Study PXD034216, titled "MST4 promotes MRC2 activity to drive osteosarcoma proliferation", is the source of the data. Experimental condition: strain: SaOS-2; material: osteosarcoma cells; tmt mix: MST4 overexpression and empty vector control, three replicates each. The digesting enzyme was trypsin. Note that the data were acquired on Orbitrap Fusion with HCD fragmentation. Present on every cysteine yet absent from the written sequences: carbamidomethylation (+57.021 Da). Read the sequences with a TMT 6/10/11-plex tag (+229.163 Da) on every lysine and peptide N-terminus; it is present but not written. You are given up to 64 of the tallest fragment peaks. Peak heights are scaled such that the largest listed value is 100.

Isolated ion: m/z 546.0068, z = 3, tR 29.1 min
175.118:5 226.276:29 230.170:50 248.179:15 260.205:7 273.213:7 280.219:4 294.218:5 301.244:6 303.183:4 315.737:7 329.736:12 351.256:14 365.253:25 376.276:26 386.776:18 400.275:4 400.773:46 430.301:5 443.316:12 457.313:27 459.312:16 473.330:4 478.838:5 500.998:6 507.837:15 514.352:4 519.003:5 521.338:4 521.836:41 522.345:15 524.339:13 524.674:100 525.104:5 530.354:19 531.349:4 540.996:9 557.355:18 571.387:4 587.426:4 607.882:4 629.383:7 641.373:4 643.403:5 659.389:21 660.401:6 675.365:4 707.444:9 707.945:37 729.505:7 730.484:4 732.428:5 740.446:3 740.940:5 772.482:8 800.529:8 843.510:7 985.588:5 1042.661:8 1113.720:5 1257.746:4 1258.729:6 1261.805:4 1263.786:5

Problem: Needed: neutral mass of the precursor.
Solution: Subtract 1.00728 from the m/z and multiply the result by 3: 1634.999 Da.

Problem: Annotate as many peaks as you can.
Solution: 524.674 precursor-CH4SO^3; 230.170 tag ion; 400.773 b4^2; 521.836 b6^2; 457.313 b5^2; 376.276 y1; 365.253 b3^2; 659.389 y4-CH4SO; 557.355 b7^2; 459.312 y2-CH4SO; 329.736 b2^2; 1042.661 b6; 729.505 b3; 843.510 y6-CH4SO; 985.588 y8-CH4SO; 294.218 b1^2; 587.426 b1

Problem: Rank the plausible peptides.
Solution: KAAALEAM[+15.9949]K
Assignment confidence: 0.99
Next best: none found

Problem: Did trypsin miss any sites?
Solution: 1 missed: after K1.